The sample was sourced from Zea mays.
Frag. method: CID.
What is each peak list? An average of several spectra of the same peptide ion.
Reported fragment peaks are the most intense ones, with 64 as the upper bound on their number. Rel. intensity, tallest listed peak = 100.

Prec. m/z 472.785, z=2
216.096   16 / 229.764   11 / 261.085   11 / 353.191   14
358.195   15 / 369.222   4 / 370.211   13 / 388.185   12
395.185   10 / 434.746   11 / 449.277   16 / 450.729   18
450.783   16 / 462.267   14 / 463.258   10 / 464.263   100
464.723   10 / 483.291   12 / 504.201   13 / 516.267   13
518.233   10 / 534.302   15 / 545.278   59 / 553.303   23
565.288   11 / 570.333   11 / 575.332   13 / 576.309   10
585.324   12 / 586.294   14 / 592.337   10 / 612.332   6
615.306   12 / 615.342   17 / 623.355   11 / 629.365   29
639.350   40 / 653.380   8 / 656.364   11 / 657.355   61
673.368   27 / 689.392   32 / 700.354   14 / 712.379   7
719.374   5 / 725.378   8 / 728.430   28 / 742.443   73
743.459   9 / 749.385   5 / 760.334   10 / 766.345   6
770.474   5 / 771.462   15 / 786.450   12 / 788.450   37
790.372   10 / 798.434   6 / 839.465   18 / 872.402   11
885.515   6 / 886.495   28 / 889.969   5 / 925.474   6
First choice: RVNLSSIR
Estimated confidence: almost certain
Mods: none | Chemical formula: C39H73N15O12 | Monoisotopic mass: 943.5563 Da | Matched intensity: 47% | Bond coverage: 7 of 7 | Residues whose order the peaks leave open: none
Peaks accounted for: precursor-17(2+) = 464.26; a7 = 742.44; b6 = 657.36; b6-18 = 639.35; y7 = 788.45; y6 = 689.39; a6 = 629.37; b5-17 = 553.30; y7-17 = 771.46; y3-17 = 358.20; b3-17 = 353.19; y4 = 462.27; y5 = 575.33; b3 = 370.21; b4 = 483.29; b5 = 570.33; a7 iso1 = 743.46; b7 = 770.47